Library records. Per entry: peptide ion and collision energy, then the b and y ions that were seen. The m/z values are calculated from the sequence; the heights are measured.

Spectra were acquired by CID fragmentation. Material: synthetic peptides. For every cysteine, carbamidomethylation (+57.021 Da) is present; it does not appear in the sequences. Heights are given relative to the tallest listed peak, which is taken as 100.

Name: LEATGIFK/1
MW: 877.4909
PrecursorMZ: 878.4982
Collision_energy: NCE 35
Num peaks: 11
294.1812 14 y2
314.1711 10 b3
407.2653 8 y3
415.2187 3 b4
464.2867 22 y4
472.2402 22 b5
565.3344 36 y5
585.3243 32 b6
636.3715 100 y6
732.3926 14 b7
765.4141 5 y7

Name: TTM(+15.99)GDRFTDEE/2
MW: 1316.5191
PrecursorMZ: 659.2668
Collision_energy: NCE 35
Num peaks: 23
203.1026 4 b2
277.1030 8 y2
350.1380 2 b3
392.1300 7 y3
413.1816 1 b7 2+
463.7055 1 b8 2+
484.7014 9 y8 2+
493.1776 10 y4
521.2189 16 b9 2+
522.1865 7 b5
558.2191 40 y9 2+
585.7402 100 b10 2+
608.7430 9 y10 2+
640.2460 12 y5
678.2875 15 b6
796.3472 11 y6
825.3560 22 b7
911.3741 2 y7
926.4036 37 b8
968.3956 39 y8
1041.4305 36 b9
1115.4310 28 y9
1170.4731 16 b10

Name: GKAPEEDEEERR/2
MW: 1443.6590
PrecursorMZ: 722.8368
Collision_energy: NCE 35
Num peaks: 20
257.1608 4 b3
331.2201 15 y2
417.1910 4 y6 2+
460.2627 10 y3
481.7123 7 y7 2+
483.2562 15 b5
589.3052 16 y4
594.7600 100 y9 2+
612.2988 13 b6
630.2786 47 y10 2+
635.7809 6 b11 2+
727.3257 2 b7
833.3748 15 y6
856.3683 6 b8
962.4174 7 y7
985.4109 12 b9
1114.4535 29 b10
1188.5127 7 y9
1259.5498 2 y10
1270.5546 27 b11

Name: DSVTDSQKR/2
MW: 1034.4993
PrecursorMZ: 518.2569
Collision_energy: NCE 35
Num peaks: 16
175.1190 29 y1
203.0663 7 b2
302.1347 6 b3
303.2139 9 y2
317.1694 3 y5 2+
367.6932 41 y6 2+
403.1823 11 b4
417.2274 60 y7 2+
431.2725 8 y3
460.7434 100 y8 2+
605.2413 1 b6
633.3315 45 y5
733.2999 4 b7
734.3792 87 y6
833.4476 9 y7
861.3948 2 b8

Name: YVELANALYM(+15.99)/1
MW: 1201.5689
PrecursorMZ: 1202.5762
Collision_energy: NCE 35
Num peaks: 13
442.2006 3 y3
505.2657 4 b4
513.2377 2 y4
576.3028 7 b5
627.2807 20 y5
690.3457 8 b6
698.3178 11 y6
761.3828 41 b7
811.4019 24 y7
874.4669 73 b8
940.4445 18 y8
1037.5303 100 b9
1039.5128 1 y9

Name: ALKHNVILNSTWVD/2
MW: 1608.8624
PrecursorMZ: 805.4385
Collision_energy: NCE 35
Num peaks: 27
419.1925 4 y3
445.2845 1 b8 2+
450.2823 1 b4
502.3060 2 b9 2+
520.2402 3 y4
545.8220 2 b10 2+
564.3253 5 b5
596.3458 6 b11 2+
607.2722 5 y5
649.3304 4 y11 2+
663.3937 27 b6
689.3855 51 b12 2+
713.3779 8 y12 2+
721.3151 22 y6
738.9197 100 b13 2+
769.9199 4 y13 2+
776.4777 31 b7
834.3992 9 y7
889.5618 29 b8
947.4833 10 y8
1003.6047 19 b9
1046.5516 2 y9
1090.6367 8 b10
1160.5946 1 y10
1191.6844 12 b11
1297.6536 4 y11
1377.7638 2 b12

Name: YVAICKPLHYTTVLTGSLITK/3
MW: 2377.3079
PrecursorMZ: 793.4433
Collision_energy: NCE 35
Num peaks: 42
248.1605 2 y2
263.1390 12 b2
334.1761 15 b3
361.2445 2 y3
447.2602 9 b4
466.2948 2 y9 2+
473.2650 2 b8 2+
474.3286 3 y4
541.7944 12 b9 2+
561.3607 8 y5
567.3425 2 y11 2+
607.2908 9 b5
618.3821 44 y6
623.3260 21 b10 2+
648.8741 1 y12 2+
673.8499 19 b11 2+
717.4036 9 y13 2+
719.4298 55 y7
724.3738 24 b12 2+
735.3858 4 b6
773.9456 55 y14 2+
822.4720 16 y15 2+
830.4500 42 b14 2+
832.4386 67 b7
880.9738 40 b15 2+
886.5195 8 y16 2+
909.4846 6 b16 2+
931.5823 25 y9
945.5226 8 b8
953.0005 6 b17 2+
966.5348 52 y17 2+
1009.5426 7 b18 2+
1023.0768 29 y18 2+
1032.6299 19 y10
1058.5953 100 y19 2+
1066.0846 16 b19 2+
1082.5815 13 b9
1108.1296 7 y20 2+
1116.6085 26 b20 2+
1133.6776 26 y11
1296.7410 15 y12
1643.9366 2 y15

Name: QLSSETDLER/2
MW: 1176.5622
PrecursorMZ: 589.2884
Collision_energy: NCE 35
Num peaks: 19
175.1190 9 y1
242.1499 13 b2
304.1616 26 y2
329.1819 6 b3
416.2140 4 b4
417.2456 24 y3
425.2010 4 y7 2+
468.7171 22 y8 2+
525.2591 4 y9 2+
532.2725 35 y4
545.2566 13 b5
633.3203 100 y5
646.3043 1 b6
761.3312 3 b7
762.3629 34 y6
849.3948 44 y7
936.4269 60 y8
1003.4578 3 b9
1049.5110 1 y9